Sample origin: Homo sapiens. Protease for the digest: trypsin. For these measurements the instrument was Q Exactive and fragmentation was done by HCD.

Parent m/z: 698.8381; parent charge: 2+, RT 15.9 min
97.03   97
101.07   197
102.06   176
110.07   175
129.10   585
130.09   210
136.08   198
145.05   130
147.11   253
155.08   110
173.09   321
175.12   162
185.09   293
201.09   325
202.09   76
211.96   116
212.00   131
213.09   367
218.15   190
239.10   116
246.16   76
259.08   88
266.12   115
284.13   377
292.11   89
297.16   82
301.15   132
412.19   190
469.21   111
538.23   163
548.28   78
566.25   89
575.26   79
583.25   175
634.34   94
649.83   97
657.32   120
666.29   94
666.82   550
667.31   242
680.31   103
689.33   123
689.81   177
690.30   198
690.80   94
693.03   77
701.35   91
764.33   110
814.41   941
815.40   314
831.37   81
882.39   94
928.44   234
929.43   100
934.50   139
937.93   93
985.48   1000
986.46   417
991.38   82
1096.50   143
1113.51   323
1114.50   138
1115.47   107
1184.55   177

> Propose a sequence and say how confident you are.
DPAQGNPNEEVAR
Confidence: firm

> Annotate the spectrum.
y1 +R 175.12, y2 +A 246.16, y7 814.41, y8 +N 928.44, y9 +G 985.48, y10 +Q 1113.51, y11 +A 1184.55, b2 +DP 213.09, b3 +A 284.13, b4 +Q 412.19, b5 +G 469.21, b6 +N 583.25, b7 +P 680.31, y10-NH3 1096.50, y10-H2O²⁺ 548.28, b3-H2O 266.12, a2 185.09, parent-H2O²⁺ 689.81, parent-NH3²⁺ 690.30, Imm-Q 101.07, Imm-E 102.06

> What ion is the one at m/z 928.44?
That's y8 at m/z 928.44, in other words the last 8 residues (NPNEEVAR), charge 1+.

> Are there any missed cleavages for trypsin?
No site was missed.

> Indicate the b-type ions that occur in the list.
b2, b3, b4, b5, b6 and b7.

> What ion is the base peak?
m/z 985.48 is due to y9, that is, the last 9 residues (GNPNEEVAR), charge 1+.